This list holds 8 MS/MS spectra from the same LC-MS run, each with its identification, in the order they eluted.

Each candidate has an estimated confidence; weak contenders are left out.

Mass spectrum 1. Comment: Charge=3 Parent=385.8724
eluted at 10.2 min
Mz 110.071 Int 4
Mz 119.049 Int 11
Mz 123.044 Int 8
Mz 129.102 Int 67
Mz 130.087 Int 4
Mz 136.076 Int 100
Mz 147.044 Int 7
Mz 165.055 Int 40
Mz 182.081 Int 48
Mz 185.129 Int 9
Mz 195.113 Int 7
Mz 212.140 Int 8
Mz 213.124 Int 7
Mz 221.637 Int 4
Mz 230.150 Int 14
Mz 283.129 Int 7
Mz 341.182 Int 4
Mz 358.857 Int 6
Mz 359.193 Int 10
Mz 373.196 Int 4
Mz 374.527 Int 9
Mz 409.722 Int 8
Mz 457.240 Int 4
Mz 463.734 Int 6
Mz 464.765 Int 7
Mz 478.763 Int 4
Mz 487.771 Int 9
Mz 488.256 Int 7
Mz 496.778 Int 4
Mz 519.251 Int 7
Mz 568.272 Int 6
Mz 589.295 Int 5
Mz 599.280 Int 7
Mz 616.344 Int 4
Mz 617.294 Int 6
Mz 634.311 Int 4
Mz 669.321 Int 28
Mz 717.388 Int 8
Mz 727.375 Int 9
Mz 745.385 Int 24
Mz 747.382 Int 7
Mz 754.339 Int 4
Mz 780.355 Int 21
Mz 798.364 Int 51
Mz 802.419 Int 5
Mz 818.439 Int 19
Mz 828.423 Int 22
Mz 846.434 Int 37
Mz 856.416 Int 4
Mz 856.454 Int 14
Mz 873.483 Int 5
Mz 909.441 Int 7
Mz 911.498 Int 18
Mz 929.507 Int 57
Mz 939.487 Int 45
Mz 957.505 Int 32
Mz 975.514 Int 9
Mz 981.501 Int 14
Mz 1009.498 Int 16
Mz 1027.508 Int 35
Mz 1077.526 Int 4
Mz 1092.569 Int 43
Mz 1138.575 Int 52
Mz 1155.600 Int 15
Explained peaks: 182.081 y1+ | 283.129 y2+ | 568.272 y4+ | 669.321 y5+ | 798.364 y6+ | 463.734 y7++ | 1027.508 y8+ | 230.150 b2+ | 873.483 b7+ | 487.771 b8++ | 780.355 y6-H2O+ | 909.441 y7-NH3+ | 1009.498 y8-H2O+ | 212.140 b2-H2O+ | 213.124 b2-NH3+ | 856.454 b7-NH3+ | 957.505 b8-NH3+ | 478.763 b8-H2O++ | 1155.600 parent+ | 341.182 TKE-H2O internal | 359.193 TKE internal | 136.076 immonium Y
Sequence: KTKETRETY [99%]

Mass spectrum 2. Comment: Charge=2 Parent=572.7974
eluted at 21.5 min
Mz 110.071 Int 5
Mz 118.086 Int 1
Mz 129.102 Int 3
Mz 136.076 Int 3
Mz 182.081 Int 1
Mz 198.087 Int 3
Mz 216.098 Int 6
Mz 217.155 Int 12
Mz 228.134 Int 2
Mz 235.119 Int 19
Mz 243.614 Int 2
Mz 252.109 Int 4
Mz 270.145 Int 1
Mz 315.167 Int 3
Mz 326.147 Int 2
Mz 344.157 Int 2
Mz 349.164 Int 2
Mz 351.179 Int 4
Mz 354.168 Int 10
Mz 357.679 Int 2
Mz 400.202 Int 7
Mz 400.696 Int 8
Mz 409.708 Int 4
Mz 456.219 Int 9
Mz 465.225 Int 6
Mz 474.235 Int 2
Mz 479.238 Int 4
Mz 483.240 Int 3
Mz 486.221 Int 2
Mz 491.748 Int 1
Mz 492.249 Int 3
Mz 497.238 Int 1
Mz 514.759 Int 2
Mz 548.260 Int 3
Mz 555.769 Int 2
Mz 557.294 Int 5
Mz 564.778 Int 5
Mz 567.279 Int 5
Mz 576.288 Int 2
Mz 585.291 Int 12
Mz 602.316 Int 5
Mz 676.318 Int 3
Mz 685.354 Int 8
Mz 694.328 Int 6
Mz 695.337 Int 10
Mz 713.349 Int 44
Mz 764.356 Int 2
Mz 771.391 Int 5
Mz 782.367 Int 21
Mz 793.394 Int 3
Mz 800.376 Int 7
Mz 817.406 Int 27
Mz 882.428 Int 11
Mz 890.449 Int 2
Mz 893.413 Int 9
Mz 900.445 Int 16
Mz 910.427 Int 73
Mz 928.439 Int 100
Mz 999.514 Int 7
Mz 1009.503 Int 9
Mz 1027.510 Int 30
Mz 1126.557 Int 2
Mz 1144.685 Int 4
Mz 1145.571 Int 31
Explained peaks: 118.086 y1+ | 217.155 y2+ | 235.119 b2+ | 486.221 b4+ | 585.291 b5+ | 713.349 b6+ | 800.376 b7+ | 400.696 b7++ | 928.439 b8+ | 1027.510 b9+ | 354.168 b3-H2O+ | 567.279 b5-H2O+ | 695.337 b6-H2O+ | 782.367 b7-H2O+ | 910.427 b8-H2O+ | 1009.503 b9-H2O+ | 557.294 a5+ | 685.354 a6+ | 900.445 a8+ | 999.514 a9+ | 198.087 QS-H2O internal | 216.098 QS internal | 228.134 VQ internal | 252.109 HN internal | 315.167 VQS internal | 326.147 QSQ-H2O internal | 344.157 QSQ internal | 349.164 PHN internal | 351.179 HNV internal | 479.238 HNVQ internal | 576.288 PHNVQ internal | 110.071 immonium H
Sequence: HPHNVQSQVV [99%]

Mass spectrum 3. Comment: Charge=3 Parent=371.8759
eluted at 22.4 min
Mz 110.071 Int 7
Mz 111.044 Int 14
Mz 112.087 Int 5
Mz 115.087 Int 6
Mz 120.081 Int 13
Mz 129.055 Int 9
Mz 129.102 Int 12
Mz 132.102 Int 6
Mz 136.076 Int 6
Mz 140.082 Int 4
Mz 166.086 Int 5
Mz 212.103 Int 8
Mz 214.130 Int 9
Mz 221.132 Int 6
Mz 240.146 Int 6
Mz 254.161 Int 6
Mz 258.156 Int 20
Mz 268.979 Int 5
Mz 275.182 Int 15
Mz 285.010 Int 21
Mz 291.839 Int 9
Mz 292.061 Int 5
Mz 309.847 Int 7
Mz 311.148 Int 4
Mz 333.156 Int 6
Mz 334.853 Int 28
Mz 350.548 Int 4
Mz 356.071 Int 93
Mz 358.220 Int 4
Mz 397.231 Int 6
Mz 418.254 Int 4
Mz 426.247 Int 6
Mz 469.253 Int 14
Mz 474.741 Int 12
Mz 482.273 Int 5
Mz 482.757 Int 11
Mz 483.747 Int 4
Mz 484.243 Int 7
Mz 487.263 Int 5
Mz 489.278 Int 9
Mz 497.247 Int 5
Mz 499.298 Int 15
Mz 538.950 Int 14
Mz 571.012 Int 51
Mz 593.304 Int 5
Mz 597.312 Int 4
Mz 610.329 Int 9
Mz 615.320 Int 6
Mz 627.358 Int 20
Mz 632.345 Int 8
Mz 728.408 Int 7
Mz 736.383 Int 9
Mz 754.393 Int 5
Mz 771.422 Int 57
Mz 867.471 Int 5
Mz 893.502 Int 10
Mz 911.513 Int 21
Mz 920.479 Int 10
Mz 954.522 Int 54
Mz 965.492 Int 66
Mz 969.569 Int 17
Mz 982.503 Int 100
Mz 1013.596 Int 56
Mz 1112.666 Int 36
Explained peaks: 132.102 y1+ | 499.298 y4+ | 627.358 y5+ | 728.408 y6+ | 258.156 b2+ | 487.263 b4+ | 615.320 b5+ | 771.422 b6+ | 482.273 y4-NH3+ | 610.329 y5-NH3+ | 240.146 b2-H2O+ | 469.253 b4-H2O+ | 597.312 b5-H2O+ | 754.393 b6-NH3+ | 965.492 b8-NH3+ | 482.757 b8-H2O++ | 358.220 a3+ | 112.087 immonium R-NH3
Sequence: RTQTQRPNL [99%]

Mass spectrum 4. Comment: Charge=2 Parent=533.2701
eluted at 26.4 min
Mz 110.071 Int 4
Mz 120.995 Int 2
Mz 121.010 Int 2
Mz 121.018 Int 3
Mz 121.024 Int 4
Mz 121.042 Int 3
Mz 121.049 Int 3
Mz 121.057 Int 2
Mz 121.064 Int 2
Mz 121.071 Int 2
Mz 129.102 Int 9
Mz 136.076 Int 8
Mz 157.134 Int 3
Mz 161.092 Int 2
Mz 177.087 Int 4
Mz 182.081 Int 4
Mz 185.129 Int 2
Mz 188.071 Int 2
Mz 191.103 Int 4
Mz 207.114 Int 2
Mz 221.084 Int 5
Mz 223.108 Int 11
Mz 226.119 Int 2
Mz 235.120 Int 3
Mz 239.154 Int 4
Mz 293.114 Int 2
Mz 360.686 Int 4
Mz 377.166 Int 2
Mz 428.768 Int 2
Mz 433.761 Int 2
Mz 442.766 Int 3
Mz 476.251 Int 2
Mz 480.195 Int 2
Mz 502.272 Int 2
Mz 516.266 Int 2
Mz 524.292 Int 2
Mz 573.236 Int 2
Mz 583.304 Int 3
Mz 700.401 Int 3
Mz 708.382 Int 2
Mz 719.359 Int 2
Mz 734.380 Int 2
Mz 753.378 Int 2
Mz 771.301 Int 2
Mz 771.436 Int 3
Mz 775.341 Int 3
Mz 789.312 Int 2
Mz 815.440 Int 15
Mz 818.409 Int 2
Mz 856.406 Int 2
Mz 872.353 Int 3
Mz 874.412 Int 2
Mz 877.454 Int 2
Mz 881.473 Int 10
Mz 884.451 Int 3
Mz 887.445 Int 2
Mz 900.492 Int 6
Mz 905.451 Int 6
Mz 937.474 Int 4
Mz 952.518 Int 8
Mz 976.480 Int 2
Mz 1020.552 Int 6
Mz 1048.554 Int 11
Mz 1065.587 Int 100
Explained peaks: 161.092 y2+ | 815.440 y9+ | 818.409 b8+ | 905.451 b9+ | 976.480 b10+ | 887.445 b9-H2O+ | 223.108 a2+ | 877.454 a9+ | 136.076 immonium Y
Sequence: SYGARPVSSAA [90%]

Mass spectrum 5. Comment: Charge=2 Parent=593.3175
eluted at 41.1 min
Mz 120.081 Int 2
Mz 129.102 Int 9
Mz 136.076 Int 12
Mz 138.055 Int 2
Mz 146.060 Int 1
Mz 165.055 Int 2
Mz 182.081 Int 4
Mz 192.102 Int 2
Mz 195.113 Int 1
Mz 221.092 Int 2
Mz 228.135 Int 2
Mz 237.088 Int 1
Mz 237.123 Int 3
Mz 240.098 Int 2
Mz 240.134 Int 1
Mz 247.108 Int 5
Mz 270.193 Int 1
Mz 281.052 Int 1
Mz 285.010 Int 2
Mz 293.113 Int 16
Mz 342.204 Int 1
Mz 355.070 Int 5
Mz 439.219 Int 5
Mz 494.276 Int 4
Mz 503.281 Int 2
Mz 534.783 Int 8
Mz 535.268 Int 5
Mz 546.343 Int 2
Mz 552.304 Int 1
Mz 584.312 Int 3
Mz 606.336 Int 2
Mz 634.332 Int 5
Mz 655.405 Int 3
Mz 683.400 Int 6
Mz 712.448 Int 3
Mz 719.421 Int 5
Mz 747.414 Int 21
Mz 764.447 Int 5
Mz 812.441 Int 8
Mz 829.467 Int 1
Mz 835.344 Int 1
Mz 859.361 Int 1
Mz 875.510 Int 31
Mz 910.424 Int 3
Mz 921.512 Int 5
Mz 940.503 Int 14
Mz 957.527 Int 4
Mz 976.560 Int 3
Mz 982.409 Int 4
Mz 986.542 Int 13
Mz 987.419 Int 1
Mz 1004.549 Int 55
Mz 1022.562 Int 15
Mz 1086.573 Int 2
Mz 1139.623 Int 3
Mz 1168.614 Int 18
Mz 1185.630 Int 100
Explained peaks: 182.081 y1+ | 439.219 y3+ | 552.304 y4+ | 921.512 y7+ | 1022.562 y8+ | 535.268 b4+ | 634.332 b5+ | 747.414 b6+ | 875.510 b7+ | 1004.549 b8+ | 293.113 y2-H2O+ | 247.108 b2-H2O+ | 986.542 b8-H2O+ | 237.123 a2+ | 606.336 a5+ | 719.421 a6+ | 976.560 a8+ | 584.312 parent-H2O++ | 1185.630 parent+ | 136.076 immonium Y
Sequence: YTNRVLKEY [99%]

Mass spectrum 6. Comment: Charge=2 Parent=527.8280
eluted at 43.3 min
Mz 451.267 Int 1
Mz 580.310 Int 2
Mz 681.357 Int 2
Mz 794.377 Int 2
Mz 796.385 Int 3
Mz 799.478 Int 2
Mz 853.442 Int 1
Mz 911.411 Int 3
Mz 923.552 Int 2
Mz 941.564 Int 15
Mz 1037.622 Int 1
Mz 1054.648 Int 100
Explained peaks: 799.478 y7+ | 923.552 b8+ | 1054.648 parent+
Sequence: VRNIVANRL [90%]
Probable second peptide in the scan: GSDDTELRY (2+, m/z 528.24): 451.267 y3+ | 580.310 y4+ | 681.357 y5+ | 796.385 y6+ | 911.411 y7+

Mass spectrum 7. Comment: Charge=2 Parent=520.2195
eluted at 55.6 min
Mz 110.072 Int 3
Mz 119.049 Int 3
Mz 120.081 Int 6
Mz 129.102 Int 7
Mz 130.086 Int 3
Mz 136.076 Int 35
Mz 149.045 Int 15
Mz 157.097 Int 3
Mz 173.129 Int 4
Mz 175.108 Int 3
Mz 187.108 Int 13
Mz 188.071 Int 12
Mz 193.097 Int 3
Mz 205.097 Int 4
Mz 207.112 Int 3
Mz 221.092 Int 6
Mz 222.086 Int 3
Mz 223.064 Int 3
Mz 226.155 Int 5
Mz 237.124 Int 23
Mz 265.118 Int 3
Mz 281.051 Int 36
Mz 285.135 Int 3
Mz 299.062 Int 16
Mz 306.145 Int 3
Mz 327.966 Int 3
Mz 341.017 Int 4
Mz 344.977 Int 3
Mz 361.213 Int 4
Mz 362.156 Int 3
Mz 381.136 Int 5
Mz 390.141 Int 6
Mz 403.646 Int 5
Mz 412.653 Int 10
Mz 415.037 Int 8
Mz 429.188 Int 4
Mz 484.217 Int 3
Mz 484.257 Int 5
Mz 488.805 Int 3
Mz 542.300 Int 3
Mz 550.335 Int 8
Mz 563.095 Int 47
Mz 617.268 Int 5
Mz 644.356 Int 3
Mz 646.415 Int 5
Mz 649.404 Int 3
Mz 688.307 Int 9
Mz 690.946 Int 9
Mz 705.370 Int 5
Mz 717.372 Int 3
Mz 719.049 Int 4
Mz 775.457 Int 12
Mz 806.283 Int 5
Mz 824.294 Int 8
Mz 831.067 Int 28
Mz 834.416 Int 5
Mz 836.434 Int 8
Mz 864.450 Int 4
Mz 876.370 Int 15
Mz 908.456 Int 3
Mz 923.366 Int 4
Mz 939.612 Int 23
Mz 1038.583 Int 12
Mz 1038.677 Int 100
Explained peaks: 205.097 y1+ | 429.188 y3+ | 617.268 y5+ | 688.307 y6+ | 876.370 y8+ | 221.092 b2+ | 193.097 a2+ | 110.072 immonium H | 136.076 immonium Y
Sequence: YGMATSHSW [90%]

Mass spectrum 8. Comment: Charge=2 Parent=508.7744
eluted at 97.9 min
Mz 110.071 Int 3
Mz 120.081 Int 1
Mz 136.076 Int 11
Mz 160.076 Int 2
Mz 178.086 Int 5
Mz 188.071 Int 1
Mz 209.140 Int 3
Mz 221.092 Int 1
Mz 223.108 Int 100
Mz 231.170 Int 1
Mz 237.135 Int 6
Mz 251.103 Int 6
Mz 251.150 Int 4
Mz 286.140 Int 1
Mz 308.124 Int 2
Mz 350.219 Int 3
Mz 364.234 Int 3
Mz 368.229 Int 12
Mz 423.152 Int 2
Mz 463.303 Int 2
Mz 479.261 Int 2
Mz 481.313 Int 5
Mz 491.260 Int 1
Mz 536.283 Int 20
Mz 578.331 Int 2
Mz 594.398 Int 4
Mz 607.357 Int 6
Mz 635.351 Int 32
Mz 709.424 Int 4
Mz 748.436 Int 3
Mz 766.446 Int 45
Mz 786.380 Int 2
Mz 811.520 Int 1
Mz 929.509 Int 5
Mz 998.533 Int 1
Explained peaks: 231.170 y2+ | 368.229 y3+ | 481.313 y4+ | 594.398 y5+ | 709.424 y6+ | 766.446 y7+ | 929.509 y8+ | 251.103 b2+ | 308.124 b3+ | 423.152 b4+ | 786.380 b7+ | 350.219 y3-H2O+ | 463.303 y4-H2O+ | 748.436 y7-H2O+ | 223.108 a2+ | 209.140 HV-CO internal | 221.092 YG internal | 237.135 HV internal | 251.150 LH internal | 286.140 GDI internal | 364.234 ILH internal | 479.261 DILH internal | 110.071 immonium H | 136.076 immonium Y
Sequence: SYGDILHVI [99%]

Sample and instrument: Material from Homo sapiens was analysed. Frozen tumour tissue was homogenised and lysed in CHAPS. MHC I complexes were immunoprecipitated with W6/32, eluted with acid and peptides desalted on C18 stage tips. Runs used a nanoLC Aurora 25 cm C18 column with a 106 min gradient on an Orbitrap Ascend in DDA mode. Sample conditions: material: primary tumor tissue (colon); clinical group: colorectal adenocarcinoma; extract: HLA class I peptides (W6/32 immunoprecipitation). Enzyme field: none; sample not digested. Data acquired on Orbitrap Ascend.